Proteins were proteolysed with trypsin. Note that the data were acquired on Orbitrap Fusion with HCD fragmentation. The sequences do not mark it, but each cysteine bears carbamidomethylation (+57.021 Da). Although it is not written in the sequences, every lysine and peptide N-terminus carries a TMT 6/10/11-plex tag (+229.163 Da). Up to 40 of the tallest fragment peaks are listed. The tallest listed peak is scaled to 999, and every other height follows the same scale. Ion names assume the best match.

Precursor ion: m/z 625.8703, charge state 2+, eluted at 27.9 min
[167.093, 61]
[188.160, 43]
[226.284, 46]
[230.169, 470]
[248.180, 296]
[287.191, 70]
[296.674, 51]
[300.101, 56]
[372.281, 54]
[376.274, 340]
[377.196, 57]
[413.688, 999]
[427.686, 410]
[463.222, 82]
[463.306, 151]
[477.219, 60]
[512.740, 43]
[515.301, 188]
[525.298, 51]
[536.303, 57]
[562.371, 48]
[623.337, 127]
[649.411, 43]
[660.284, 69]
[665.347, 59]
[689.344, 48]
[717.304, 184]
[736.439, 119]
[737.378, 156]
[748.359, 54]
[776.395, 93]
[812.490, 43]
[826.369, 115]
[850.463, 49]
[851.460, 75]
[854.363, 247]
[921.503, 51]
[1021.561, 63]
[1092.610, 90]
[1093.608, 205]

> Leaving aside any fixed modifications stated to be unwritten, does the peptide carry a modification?
No reportable modification.

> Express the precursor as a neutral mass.
That works out to 1249.726 Da: (m/z − 1.00728) × 2.

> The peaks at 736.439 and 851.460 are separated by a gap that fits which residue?
The peaks are 115.021 apart, matching aspartate (D) with residue mass 115.027.

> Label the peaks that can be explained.
230.169 (tag ion) | 287.191 (b1) | 372.281 (a2) | 376.274 (y1) | 515.301 (b3) | 562.371 (y3) | 649.411 (y4) | 736.439 (y5) | 776.395 (b6) | 851.460 (y6)

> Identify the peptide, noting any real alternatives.
  GIDSSSVK, probability 99%

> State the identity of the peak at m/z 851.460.
mz=851.460; ion=y6; description=the last 6 residues (DSSSVK), charge 1+